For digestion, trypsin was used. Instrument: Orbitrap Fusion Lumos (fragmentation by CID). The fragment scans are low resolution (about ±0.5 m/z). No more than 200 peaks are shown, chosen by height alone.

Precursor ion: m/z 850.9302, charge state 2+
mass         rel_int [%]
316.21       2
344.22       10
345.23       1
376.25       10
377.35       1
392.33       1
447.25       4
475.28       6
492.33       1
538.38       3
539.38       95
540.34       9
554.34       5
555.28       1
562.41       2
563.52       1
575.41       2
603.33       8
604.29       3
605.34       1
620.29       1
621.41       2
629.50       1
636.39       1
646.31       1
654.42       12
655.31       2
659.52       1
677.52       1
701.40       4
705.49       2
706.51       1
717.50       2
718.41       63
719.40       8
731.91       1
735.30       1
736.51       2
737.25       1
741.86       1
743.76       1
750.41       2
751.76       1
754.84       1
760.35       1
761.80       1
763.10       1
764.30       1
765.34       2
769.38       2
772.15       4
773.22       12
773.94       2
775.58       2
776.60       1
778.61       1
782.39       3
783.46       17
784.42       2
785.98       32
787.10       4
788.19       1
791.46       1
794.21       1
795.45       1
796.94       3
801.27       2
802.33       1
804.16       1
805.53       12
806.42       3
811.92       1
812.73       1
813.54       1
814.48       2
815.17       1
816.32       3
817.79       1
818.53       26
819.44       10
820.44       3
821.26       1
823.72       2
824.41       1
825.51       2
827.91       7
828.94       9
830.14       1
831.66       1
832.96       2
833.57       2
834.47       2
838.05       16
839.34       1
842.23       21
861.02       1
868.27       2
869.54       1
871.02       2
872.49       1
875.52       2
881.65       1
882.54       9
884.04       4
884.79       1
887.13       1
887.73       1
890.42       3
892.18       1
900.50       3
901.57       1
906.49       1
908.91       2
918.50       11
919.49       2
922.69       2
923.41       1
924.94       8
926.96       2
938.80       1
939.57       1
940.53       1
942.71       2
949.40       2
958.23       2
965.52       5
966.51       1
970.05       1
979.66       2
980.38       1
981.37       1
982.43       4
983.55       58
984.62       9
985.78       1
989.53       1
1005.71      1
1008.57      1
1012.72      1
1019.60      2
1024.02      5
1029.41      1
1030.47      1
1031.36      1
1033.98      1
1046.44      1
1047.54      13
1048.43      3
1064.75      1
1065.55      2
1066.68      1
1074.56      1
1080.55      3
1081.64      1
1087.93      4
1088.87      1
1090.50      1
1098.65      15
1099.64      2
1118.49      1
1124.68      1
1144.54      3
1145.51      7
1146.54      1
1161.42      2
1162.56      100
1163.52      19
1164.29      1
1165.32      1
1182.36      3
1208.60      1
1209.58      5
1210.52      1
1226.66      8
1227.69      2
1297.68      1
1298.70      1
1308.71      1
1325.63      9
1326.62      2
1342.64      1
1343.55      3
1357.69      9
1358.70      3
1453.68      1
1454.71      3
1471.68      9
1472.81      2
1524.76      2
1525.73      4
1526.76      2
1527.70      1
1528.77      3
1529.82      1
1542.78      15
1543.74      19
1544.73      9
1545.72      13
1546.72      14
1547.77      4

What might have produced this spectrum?
[TMT6plex]-NMQDTVEDYK[TMT6plex]
Confidence in the match: 0.99
Runners-up: none

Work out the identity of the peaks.
mz,ion
344.22,b1
376.25,y1
377.35,y1 13C
447.25,a2
475.28,b2
539.38,y2
540.34,y2 13C
603.33,b3
604.29,b3 13C
654.42,y3
655.31,y3 13C
701.40,b4-NH3
718.41,b4
719.40,b4 13C
765.34,y4-H2O
783.46,y4
784.42,y4 13C
819.44,b5
820.44,b5 13C
842.23,precursor-H2O++
882.54,y5
900.50,b6-H2O
901.57,b6-H2O 13C
918.50,b6
919.49,b6 13C
965.52,y6-H2O
983.55,y6
984.62,y6 13C
1047.54,b7
1048.43,b7 13C
1080.55,y7-H2O
1081.64,y7-H2O 13C
1098.65,y7
1099.64,y7 13C
1144.54,b8-H2O
1145.51,b8-NH3
1146.54,b8-NH3 13C
1162.56,b8
1163.52,b8 13C
1209.58,y8-NH3
1210.52,y8-NH3 13C
1226.66,y8
1227.69,y8 13C
1325.63,b9
1326.62,b9 13C
1357.69,y9
1358.70,y9 13C

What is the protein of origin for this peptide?
Keratin, type II cytoskeletal 6A (Krt6a, P50446), residues 230 to 239; the same sequence is also encoded elsewhere (other genes: 1).

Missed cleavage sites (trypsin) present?
Missed cleavages: none.

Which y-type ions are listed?
y1, y2, y3, y4, y5, y6, y7, y8 and y9.